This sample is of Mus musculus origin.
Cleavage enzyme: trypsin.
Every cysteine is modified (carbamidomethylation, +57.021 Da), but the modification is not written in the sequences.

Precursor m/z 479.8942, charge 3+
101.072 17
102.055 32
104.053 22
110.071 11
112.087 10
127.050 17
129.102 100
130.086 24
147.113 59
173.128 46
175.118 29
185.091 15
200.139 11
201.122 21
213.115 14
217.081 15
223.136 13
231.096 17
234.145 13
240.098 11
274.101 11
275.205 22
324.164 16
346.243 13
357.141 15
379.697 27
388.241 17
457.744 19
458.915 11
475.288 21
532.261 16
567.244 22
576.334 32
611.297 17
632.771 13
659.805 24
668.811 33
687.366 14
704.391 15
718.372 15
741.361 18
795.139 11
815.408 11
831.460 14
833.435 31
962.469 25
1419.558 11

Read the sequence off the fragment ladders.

Converting the precursor at m/z 479.8942 (3+) to neutral mass gives 1436.661 Da.

Beginning at water plus a proton (19.018), read the y ions from the C-terminus:
y1 147.113: +128.095 = K
y2 275.205: +128.092 = K
y3 346.243: +71.038 = A
y4 475.288: +129.045 = E
y5 576.334: +101.046 = T
y6 704.391: +128.057 = Q
y7 833.435: +129.044 = E
y8 962.469: +129.034 = E
End of the y ladder to MH+: 475.20 = a gap, left open

b ladder, starting at 1.007 for a proton, read from the N-terminus:
b2 217.081: +216.074 = a gap that may be D + T, or E + S (this step gives no order)
b3 274.101: +57.020 = G

The complement of y 962.469 lies 202.11 from b 274.101: maybe T + T

Result: [216.074]G[202.11]EEQTEAKK, incomplete where a mass is shown.

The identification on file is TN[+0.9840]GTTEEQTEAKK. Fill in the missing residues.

216.074: TN[+0.9840], 216.075 by calculation
202.11: TT, 202.095 by calculation
Calculated mass 1436.663 Da; observed 1436.661 Da.

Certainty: 0.99
Peak annotations: 101.07 is imm. Q, 102.06 is imm. E, 129.10 is y1-H2O, 130.09 is y1-NH3, 147.11 is y1, 217.08 is b2, 274.10 is b3, 275.21 is y2, 346.24 is y3, 357.14 is b4-H2O, 475.29 is y4, 532.26 is y9^2, 576.33 is y5, 611.30 is y11^2, 659.81 is y12-H2O^2, 668.81 is y12^2, 687.37 is y6-NH3, 704.39 is y6, 833.44 is y7, 962.47 is y8